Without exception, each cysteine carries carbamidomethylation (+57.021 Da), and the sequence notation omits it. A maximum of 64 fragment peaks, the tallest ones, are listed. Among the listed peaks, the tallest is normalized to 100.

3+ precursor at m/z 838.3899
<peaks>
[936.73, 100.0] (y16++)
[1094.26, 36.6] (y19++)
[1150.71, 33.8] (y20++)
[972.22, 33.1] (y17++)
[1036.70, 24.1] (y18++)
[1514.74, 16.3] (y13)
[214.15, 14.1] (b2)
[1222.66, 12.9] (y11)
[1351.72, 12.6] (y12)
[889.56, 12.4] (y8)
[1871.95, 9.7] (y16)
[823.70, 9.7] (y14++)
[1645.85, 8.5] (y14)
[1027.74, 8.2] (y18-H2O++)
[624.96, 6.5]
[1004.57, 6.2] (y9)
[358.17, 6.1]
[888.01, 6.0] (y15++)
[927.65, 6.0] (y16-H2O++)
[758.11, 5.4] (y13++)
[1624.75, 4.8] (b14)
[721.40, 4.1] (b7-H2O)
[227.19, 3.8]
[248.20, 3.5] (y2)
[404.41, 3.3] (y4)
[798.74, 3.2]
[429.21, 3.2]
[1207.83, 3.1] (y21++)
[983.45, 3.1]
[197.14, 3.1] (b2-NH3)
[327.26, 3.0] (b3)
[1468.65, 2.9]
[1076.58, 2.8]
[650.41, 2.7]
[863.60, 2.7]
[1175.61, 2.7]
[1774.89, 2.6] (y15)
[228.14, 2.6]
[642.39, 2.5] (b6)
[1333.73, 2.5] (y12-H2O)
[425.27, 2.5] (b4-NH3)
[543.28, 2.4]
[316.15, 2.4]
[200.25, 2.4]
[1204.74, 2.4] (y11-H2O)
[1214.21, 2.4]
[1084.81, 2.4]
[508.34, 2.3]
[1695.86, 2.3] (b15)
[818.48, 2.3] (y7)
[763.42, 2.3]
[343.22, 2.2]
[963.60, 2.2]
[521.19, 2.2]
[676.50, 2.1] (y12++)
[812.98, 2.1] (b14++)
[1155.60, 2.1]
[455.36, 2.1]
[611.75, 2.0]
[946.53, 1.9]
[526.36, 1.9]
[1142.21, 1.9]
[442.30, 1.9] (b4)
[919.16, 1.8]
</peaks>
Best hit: VNLDEAPEMYEAFDAREEGVTK
P(correct): 0.99
Other contenders: none
Modified residues: none
Chemical formula: C108H165N27O40S
Mass error: +2.0 ppm
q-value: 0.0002
Order not fixed by the main ion series: A12-F13, R16-E18, G19-V20, T21-K22

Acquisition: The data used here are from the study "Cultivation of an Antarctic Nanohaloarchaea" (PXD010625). Digestion was done with trypsin. Measurements were performed with Orbitrap Fusion Lumos as the instrument. Fragments were measured at unit resolution, so match them within 0.5 m/z.